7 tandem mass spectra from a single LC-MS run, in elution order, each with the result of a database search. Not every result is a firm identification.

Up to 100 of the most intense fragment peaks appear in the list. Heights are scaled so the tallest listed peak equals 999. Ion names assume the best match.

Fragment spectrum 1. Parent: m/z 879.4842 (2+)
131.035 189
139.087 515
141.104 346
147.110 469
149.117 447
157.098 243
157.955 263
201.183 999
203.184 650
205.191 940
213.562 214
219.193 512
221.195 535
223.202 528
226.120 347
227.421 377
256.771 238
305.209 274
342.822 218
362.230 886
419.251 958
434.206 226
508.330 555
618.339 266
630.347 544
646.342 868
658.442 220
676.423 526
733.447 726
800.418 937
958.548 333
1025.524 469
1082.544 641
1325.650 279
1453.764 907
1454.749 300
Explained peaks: y2 +GK[iTRAQ8plex] (508.330); y4 +PA (676.423); y5 +G (733.447); y7 +PQ (958.548); b1 +[iTRAQ8plex]-G (362.230); b2 +G (419.251); b5 +P[Oxidation]GG (646.342); b7 +PG (800.418); b9 +PQ (1025.524); b10 +G (1082.544); intact tag (305.209)
Candidate: [iTRAQ8plex]-GGP[Oxidation]GGPGPQGPAGK[iTRAQ8plex]
Posterior probability: 40%
Close rivals: [iTRAQ8plex]-GGPGGP[Oxidation]GPQGPAGK[iTRAQ8plex] (prob. 35%)
Too few site-determining ions to place the modification firmly.

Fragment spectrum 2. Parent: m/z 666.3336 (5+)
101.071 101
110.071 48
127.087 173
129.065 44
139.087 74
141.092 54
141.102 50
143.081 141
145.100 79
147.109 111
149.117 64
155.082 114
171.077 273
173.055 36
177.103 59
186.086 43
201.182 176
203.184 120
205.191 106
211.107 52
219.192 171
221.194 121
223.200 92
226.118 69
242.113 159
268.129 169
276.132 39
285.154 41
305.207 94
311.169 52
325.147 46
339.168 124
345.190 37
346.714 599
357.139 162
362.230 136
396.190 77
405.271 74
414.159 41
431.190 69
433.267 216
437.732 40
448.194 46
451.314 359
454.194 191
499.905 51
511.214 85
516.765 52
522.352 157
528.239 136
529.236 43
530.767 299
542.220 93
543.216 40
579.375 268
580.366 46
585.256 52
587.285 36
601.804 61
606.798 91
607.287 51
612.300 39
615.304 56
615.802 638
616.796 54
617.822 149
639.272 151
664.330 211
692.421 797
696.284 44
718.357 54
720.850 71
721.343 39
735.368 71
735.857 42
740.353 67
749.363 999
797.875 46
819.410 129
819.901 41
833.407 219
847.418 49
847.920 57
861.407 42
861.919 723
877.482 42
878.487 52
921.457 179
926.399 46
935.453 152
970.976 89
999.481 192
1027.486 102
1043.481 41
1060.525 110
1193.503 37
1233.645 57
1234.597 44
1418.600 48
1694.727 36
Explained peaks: y1 +K[iTRAQ8plex] (451.314); y2 +A (522.352); y3 +G (579.375); y4 +P[Oxidation] (692.421); y4++ (346.714); y10 (1233.645); b1 +[iTRAQ8plex]-G (362.230); b2 +A (433.267); b5 +P[Oxidation]GD (718.357); b6++ +R (437.732); b8 +GE (1060.525); b8++ (530.767); b9++ +P[Oxidation] (587.285); b10++ +G (615.802); b11++ +P (664.330); b12++ +P[Oxidation] (720.850); b13++ +G (749.363); b15++ +PA (833.407); b16++ +G (861.919); b17++ +F (935.453); b18++ +A (970.976); b19++ +G (999.481); b10-H2O++ (606.798); b10-NH3++ (607.287); b13-H2O++ (740.353); a2 (405.271); int(GP-CO) (127.087); int(AG) (129.065); int(P[Oxidation]G-CO) (143.081); int(GP) (155.082); int(P[Oxidation]G) (171.077); int(GD) (173.055); int(GQ) (186.086); int(PP[Oxidation]) (211.107); int(GPA) (226.118); int(QP[Oxidation]) (242.113); int(P[Oxidation]GP) (268.129); int(AGF) (276.132); int(GPP[Oxidation]G) (325.147); int(P[Oxidation]GPA) (339.168); int(AP[Oxidation]GD) (357.139); int(DGQP[Oxidation]) (414.159); int(PP[Oxidation]GAD) (454.194); int(PP[Oxidation]GADG) (511.214); int(P[Oxidation]GADGQ) (542.220); imm(Q) (101.071)
Candidate: [iTRAQ8plex]-GAP[Oxidation]GDRGEP[Oxidation]GPP[Oxidation]GPAGFAGPP[Oxidation]GADGQP[Oxidation]GAK[iTRAQ8plex]
Posterior probability: 70%
Close rivals: none

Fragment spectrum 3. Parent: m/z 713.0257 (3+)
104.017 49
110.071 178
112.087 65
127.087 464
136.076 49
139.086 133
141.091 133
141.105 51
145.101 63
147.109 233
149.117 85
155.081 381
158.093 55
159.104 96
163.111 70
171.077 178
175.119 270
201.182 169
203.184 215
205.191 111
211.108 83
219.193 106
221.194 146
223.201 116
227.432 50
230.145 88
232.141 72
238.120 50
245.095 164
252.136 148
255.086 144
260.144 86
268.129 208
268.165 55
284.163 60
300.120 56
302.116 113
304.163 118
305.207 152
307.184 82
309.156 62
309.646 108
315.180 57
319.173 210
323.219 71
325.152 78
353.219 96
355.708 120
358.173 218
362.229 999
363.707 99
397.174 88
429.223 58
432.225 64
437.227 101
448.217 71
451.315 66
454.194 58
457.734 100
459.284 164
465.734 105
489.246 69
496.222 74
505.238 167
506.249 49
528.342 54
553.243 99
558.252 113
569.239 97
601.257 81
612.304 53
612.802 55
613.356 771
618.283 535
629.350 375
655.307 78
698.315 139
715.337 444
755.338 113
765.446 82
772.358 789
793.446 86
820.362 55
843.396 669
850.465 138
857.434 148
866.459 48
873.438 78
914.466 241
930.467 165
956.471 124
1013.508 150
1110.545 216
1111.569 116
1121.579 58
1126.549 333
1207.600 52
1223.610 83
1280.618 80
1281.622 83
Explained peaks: y1 +R (175.119); y2 +G (232.141); y3 +S (319.173); y4 +E (448.217); y5 +G (505.238); y6 +P[Oxidation] (618.283); y6++ (309.646); y7 +P (715.337); y7++ (358.173); y8 +G (772.358); y9 +A (843.396); y10 +L (956.471); y11 +G (1013.508); y12 +P[Oxidation] (1126.549); y13 +P (1223.610); y13++ (612.304); y14 +G (1280.618); b1 +[iTRAQ8plex]-G (362.229); b2 +P (459.284); b4 +P[Oxidation]G (629.350); b6 +PM (857.434); b7 +G (914.466); y1-NH3 (158.093); y6-NH3 (601.257); y7-NH3 (698.315); y8-NH3 (755.338); int(GP-CO) (127.087); int(GP) (155.081); int(P[Oxidation]G) (171.077); int(PP[Oxidation]) (211.108); int(PP[Oxidation]G) (268.129); int(P[Oxidation]GL) (284.163); int(P[Oxidation]GE) (300.120); int(GPP[Oxidation]G) (325.152); int(PP[Oxidation]GE) (397.174); int(PP[Oxidation]GPM) (496.222); int(PP[Oxidation]GPMG) (553.243); imm(R-NH3) (112.087); y13++ 13C (612.802); y14 13C (1281.622)
Candidate: [iTRAQ8plex]-GPP[Oxidation]GPMGPP[Oxidation]GLAGPP[Oxidation]GESGR
Posterior probability: 55%
Close rivals: [iTRAQ8plex]-GPPGPM[Oxidation]GPP[Oxidation]GLAGPP[Oxidation]GESGR (prob. 5%); [iTRAQ8plex]-GPPGP[Oxidation]MGPP[Oxidation]GLAGPP[Oxidation]GESGR (prob. 5%)
Too few site-determining ions to place the modification firmly.

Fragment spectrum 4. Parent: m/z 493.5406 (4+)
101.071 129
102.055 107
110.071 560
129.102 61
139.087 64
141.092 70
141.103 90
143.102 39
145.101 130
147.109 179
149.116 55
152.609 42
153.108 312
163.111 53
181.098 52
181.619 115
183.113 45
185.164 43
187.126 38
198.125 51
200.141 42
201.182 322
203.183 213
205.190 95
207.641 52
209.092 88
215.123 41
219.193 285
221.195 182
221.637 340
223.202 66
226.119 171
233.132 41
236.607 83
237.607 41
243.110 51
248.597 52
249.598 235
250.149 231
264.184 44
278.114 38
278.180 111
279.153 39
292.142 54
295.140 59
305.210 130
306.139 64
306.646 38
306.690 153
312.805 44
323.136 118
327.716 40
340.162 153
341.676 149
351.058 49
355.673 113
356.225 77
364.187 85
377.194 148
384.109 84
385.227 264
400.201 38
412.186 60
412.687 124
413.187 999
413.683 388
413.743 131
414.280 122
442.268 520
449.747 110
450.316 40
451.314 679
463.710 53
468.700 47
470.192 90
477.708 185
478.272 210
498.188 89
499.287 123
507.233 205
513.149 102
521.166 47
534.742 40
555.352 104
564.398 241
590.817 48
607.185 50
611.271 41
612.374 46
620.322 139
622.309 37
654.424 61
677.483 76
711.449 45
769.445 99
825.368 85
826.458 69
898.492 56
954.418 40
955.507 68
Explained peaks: y1 +K[iTRAQ8plex] (451.314); y2 +I (564.398); y3 +L (677.483); b1 +[iTRAQ8plex]-H (442.268); b1++ (221.637); b2 +L (555.352); b2++ (278.180); b3 +V (654.424); b3++ (327.716); b4 +D (769.445); b4++ (385.227); b5 +E[Carbamidomethyl] (955.507); b7++ +PQ (590.817); a1 (414.280); int(PQN) (340.162); imm(Q) (101.071); imm(H) (110.071); intact tag (305.210)
Candidate: [iTRAQ8plex]-HLVDE[Carbamidomethyl]PQNLIK[iTRAQ8plex]
Posterior probability: 50%
Close rivals: [iTRAQ8plex]-HLVD[Carbamidomethyl]EPQNLIK[iTRAQ8plex] (prob. 5%)
Too few site-determining ions to place the modification firmly.

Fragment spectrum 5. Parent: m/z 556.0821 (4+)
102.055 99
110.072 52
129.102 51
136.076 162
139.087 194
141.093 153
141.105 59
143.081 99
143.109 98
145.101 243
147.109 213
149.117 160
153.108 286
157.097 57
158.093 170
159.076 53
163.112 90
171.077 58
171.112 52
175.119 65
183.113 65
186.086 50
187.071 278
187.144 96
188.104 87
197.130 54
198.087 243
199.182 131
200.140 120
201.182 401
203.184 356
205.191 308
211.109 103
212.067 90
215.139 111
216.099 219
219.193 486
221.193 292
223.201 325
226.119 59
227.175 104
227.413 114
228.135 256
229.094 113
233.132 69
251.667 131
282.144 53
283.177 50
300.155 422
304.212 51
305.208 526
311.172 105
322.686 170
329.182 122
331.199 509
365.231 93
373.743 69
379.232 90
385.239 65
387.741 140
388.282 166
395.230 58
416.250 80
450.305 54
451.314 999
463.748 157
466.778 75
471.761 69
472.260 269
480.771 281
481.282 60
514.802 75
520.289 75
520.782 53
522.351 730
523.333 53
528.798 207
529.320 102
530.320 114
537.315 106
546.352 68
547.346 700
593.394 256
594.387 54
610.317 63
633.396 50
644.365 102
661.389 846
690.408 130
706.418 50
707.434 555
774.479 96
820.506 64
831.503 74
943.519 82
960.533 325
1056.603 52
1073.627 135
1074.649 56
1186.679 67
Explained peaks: y1 +K[iTRAQ8plex] (451.314); y2 +A (522.351); y3 +A (593.394); y4 +N (707.434); y5 +L (820.506); b2 +K[iTRAQ8plex]N (547.346); b3 +N (661.389); b3++ (331.199); b4 +L (774.479); b4++ (387.741); b5 +G (831.503); b5++ (416.250); b6 +E (960.533); b6++ (480.771); b7 +L (1073.627); b7++ (537.315); b8 +I (1186.679); y4-NH3 (690.408); b2-NH3 (530.320); b3-NH3 (644.365); b3-NH3++ (322.686); b4-NH3++ (379.232); b6-NH3 (943.519); b6-H2O++ (471.761); b6-NH3++ (472.260); b7-NH3 (1056.603); b7-NH3++ (528.798); a3 (633.396); int(AA) (143.081); int(NA-CO) (158.093); int(GE-CO) (159.076); int(LG) (171.112); int(NA) (186.086); int(GE) (187.071); int(TL-CO) (187.144); int(NL-CO) (200.140); int(TL) (215.139); int(LI) (227.175); int(NL) (228.135); int(NN) (229.094); int(LGE-H2O) (282.144); int(LGE) (300.155); int(INT-H2O) (311.172); int(INT) (329.182); imm(E) (102.055); intact tag (305.208)
Candidate: K[iTRAQ8plex]NNLGELINTLNAAK[iTRAQ8plex]
Posterior probability: 70%
Close rivals: [iTRAQ8plex]-KNNLGELINTLNAAK[iTRAQ8plex] (prob. 25%)
Too few site-determining ions to place the modification firmly.

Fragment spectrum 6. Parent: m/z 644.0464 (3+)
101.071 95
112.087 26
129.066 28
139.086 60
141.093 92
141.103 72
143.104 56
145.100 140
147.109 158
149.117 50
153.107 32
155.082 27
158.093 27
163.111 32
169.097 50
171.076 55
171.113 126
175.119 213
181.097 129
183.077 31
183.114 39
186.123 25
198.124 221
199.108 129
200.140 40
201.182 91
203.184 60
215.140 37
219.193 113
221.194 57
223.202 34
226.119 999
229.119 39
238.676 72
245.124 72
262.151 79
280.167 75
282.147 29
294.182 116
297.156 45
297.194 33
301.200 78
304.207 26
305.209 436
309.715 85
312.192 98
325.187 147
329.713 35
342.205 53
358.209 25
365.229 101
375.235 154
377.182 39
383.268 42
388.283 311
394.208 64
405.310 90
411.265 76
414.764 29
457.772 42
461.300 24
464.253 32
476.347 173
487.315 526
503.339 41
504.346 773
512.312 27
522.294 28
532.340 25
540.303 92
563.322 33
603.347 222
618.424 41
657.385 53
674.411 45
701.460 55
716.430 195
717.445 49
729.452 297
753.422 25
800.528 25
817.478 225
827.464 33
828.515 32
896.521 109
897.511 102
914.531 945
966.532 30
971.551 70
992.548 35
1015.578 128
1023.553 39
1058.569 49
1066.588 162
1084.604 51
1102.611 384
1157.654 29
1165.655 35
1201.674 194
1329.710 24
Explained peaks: y1 +R (175.119); y2 +S (262.151); y3 +I (375.235); y5 +VE (603.347); y6 +L (716.430); y7 +T (817.478); y8 +P (914.531); y8++ (457.772); y9 +T (1015.578); y10 +S (1102.611); y11 +V (1201.674); b2 +K[iTRAQ8plex]A (504.346); b3++ +P (301.200); b4 +Q (729.452); b4++ (365.229); b5++ +V (414.764); y1-NH3 (158.093); y2-NH3 (245.124); y3-NH3 (358.209); y8-H2O (896.521); y8-NH3 (897.511); y10-H2O (1084.604); b2-NH3 (487.315); a1 (405.310); a2 (476.347); a4 (701.460); int(AP-CO) (141.103); int(AP) (169.097); int(TP-CO) (171.113); int(TP-H2O) (181.097); int(PQ-CO) (198.124); int(TP) (199.108); int(TL) (215.140); int(PQ) (226.119); int(VE) (229.119); int(PTL-H2O) (294.182); int(APQ) (297.156); int(PTL) (312.192); int(PQV) (325.187); int(LVE) (342.205); int(PTLVE) (540.303); imm(Q) (101.071); imm(R-NH3) (112.087)
Candidate: K[iTRAQ8plex]APQVSTPTLVEISR
Posterior probability: 65%
Close rivals: [iTRAQ8plex]-KAPQVSTPTLVEISR (prob. 35%)
Too few site-determining ions to place the modification firmly.

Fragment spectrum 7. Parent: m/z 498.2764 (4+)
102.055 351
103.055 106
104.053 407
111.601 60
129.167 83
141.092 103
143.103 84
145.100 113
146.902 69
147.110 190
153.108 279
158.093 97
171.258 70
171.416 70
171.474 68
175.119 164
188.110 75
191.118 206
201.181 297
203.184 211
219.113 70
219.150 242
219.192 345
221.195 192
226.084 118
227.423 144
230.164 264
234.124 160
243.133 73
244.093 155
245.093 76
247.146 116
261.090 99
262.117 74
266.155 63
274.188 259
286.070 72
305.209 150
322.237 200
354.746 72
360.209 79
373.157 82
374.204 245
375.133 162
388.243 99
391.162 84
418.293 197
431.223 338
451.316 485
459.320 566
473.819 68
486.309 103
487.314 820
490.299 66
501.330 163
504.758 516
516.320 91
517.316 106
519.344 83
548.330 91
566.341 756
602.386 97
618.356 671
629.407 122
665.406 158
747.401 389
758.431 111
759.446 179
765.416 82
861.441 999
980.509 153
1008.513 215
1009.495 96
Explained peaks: y1 +K[iTRAQ8plex] (451.316); y2 +D (566.341); y3 +V (665.406); b1 +[iTRAQ8plex]-T[Dehydrated] (388.243); b2 +V (487.314); b3 +M (618.356); b4 +E (747.401); b5 +N (861.441); b6 +F (1008.513); y2-H2O (548.330); a2 (459.320); a6 (980.509); int(MEN) (375.133); int(ENF) (391.162); imm(E) (102.055); imm(M) (104.053); intact tag (305.209)
Candidate: [iTRAQ8plex]-T[Dehydrated]VMENFVAFVDK[iTRAQ8plex]
Posterior probability: 90%
Close rivals: none
Molecular formula: C78[13C]14H144N20[15N]2O24S
Monoisotopic mass: 1989.0855 Da
Share of listed intensity explained: 45%

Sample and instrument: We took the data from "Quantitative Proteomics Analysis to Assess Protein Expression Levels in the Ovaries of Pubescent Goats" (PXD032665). Organism(s): Capra hircus. Sample details: strain: Anhui white goat; material: ovary; itraq mix: prepubertal and pubertal ovaries. Proteolysis: trypsin. Tandem mass spectra were obtained on Q Exactive HF.